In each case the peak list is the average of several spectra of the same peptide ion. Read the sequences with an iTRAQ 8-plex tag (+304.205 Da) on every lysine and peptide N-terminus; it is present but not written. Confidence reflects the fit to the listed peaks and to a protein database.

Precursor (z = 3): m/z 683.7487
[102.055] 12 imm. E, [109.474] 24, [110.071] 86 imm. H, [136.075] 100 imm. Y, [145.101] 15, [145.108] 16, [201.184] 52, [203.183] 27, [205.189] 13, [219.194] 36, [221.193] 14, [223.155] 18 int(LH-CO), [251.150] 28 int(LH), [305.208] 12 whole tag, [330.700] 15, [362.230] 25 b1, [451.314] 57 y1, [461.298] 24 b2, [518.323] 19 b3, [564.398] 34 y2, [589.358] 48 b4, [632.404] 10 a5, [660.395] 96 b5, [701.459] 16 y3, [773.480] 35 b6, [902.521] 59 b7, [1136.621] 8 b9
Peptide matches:
  GVGAAIEYAVLHLK [99%]
Modified residues: only the fixed ones
Chemical formula: C81[13C]14H157N23[15N]2O24
Residues the ladder does not order: Y8-A9, V10-L11

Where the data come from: The specimen is from Arabidopsis thaliana. Fragmentation technique: HCD.